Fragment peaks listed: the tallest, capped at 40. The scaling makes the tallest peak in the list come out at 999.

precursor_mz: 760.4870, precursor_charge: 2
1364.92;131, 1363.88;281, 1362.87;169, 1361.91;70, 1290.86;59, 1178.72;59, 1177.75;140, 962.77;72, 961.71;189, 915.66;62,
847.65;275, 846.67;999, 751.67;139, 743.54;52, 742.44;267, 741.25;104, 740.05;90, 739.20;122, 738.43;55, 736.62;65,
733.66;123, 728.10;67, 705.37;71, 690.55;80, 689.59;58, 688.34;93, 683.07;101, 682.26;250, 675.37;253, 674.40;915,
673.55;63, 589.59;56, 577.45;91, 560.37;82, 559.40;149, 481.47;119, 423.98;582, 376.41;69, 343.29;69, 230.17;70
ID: (+229.16)-ISEDK(+229.16)LK(+229.16) - 50% or (+229.16)-LSEEK(+229.16)VK(+229.16) - 30%
More than one sequence is compatible with the scan.
Neutral mass: 1518.959 Da
Annotated peaks under the best match:
mz,ion
343.29,b(1)
376.41,y(1)
481.47,y(4)(2+)
559.40,b(3)
589.59,y(6)(2+)
674.40,b(4)
675.37,b(4) M+1
751.67,parent-H2O(2+)
846.67,y(3)
847.65,y(3) M+1
961.71,y(4)
962.77,y(4) M+1
1177.75,y(6)
1178.72,y(6) M+1

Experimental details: Sample organism: Homo sapiens. The digesting enzyme was trypsin. Acquired on Orbitrap Fusion with CID. Fragment tolerance: 0.5 m/z.